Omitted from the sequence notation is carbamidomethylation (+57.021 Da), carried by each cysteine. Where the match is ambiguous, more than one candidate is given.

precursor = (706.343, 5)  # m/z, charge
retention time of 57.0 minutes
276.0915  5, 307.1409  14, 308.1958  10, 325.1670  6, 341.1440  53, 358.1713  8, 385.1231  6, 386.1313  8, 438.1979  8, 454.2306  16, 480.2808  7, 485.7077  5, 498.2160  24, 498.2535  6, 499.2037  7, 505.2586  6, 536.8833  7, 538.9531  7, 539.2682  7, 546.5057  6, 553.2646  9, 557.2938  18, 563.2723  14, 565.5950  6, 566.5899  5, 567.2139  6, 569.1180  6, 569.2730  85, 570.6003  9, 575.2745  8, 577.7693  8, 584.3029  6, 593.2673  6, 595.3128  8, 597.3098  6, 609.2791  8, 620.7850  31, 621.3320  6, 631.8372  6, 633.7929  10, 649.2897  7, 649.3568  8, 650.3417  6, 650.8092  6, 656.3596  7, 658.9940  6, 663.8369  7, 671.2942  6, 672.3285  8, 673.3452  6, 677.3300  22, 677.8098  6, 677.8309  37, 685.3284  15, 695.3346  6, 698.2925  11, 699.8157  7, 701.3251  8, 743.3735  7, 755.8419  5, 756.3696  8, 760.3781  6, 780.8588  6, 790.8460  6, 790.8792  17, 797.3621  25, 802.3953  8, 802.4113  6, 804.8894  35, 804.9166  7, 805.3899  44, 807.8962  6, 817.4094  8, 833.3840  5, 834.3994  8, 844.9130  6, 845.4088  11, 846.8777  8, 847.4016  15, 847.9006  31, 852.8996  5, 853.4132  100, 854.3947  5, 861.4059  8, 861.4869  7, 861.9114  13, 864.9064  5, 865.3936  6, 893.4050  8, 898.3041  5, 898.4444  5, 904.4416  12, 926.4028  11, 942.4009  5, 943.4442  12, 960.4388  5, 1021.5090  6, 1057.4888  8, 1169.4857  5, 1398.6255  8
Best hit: SHCIAEVEKDAIPENLP[+15.9949]PLTADFAEDKDVCK
ID confidence: low, 45%
Other contenders: SHCIAEVEKDAIP[+15.9949]ENLPPLTADFAEDKDVCK (very low, 20%)
The fragments leave the site open.
Marked peaks (first sequence): 341.1440 [internal PEN] | 805.3899 [y14++ 13C] | 804.8894 [y14++] | 620.7850 [b11++] | 797.3621 [b7] | 498.2160 [b4] | 677.3300 [b12++] | 454.2306 [internal IPEN] | 847.4016 [b15++] | 307.1409 [y2] | 861.9114 [y15++ 13C] | 698.2925 [b6] | 926.4028 [b8] | 438.1979 [y7-H2O++] | 861.4059 [y15++] | 756.3696 [y13++] | 1398.6255 [y12] | 893.4050 [y7] | 649.2897 [y11++] | 699.8157 [y12++] | 385.1231 [b3] | 325.1670 [y5++] | 498.2535 [internal PLTAD] | 852.8996 [y15-NH3++] | 960.4388 [b26+++]

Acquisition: Species listed for the study: Homo sapiens and Sus scrofa domesticus. Recorded for this sample: material: bioengineered gastric mucus (organoid air-liquid interface monolayer); strain: gastric organoid. The digest was prepared with trypsin. MS used: Bruker Daltonics timsTOF series.